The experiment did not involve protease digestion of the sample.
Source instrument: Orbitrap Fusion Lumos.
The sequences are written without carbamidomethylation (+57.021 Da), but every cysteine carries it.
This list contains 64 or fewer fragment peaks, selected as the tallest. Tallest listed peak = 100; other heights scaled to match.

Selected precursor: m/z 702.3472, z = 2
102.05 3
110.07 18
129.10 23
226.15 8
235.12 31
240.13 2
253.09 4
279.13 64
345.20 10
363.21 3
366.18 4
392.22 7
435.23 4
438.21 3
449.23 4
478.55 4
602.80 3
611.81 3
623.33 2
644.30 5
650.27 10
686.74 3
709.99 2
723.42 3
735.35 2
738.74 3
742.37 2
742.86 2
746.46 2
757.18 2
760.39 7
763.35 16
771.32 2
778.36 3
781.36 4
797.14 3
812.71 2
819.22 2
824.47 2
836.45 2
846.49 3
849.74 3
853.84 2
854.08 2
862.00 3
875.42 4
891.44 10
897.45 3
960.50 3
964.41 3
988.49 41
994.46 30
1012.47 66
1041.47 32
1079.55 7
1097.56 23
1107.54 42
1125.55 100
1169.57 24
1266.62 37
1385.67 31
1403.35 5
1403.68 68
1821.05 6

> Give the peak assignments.
y2: 279.13
y3: 392.22
y5: 644.30
y6: 781.36
y8: 1041.47
y9: 1169.57
y10: 1266.62
b2: 235.12
b3: 363.21
b5: 623.33
b6: 760.39
b7: 897.45
b7++: 449.23
b8: 1012.47
b9: 1125.55
b10++: 611.81
y6-H2O: 763.35
b3-H2O: 345.20
b6-H2O: 742.37
b8-H2O: 994.46
b9-H2O: 1107.54
b10-H2O++: 602.80
a9: 1097.56
prec: 1403.68
int PK: 226.15
int HD: 253.09
int HDL: 366.18
int PYHHD: 650.27
imm H: 110.07

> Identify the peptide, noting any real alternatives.
HPKPYHHDLPY (prob. 99%)

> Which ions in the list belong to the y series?
y2, y3, y5, y6, y8, y9 and y10.

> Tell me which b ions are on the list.
b2, b3, b5, b6, b7, b8, b9 and b10.

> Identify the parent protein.
F-box only protein 46 (FBXO46, Q6PJ61, Homo sapiens), residues 548 to 558.

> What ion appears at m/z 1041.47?
mz=1041.47; ion=y8; description=the last 8 residues (PYHHDLPY), charge 1+